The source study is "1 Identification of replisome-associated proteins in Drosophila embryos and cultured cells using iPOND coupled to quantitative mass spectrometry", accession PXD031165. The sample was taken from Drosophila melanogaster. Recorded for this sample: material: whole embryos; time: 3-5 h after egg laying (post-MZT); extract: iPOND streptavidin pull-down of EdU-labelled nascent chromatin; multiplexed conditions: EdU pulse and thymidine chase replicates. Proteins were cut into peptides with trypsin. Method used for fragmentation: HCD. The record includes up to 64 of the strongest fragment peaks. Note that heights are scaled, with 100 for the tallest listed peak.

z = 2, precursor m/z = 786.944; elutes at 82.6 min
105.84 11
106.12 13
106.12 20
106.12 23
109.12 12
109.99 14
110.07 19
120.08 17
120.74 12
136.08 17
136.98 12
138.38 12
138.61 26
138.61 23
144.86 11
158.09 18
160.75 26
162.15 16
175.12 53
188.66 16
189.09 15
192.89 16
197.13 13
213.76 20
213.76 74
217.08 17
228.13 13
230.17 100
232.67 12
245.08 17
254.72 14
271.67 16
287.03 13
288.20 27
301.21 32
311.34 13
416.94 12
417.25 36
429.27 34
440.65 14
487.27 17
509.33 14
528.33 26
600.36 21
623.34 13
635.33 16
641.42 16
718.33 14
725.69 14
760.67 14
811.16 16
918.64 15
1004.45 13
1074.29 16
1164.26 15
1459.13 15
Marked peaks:
mz,ion
175.12,y1
288.20,y2
417.25,y3
301.21,b1
429.27,b2
528.33,b3
641.42,b4
158.09,y1-NH3
230.17,intact tag
Top candidate: (tmt)-AQVLASEIDELR
Match probability: 0.99
Could also be: nothing close
Formula: C65[13C]4H118N17[15N]O23
Monoisotopic mass: 1571.8722 Da
Explained intensity: 30%
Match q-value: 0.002
Observed mass: 1571.873 Da
Residues whose order the peaks leave open: A5-D9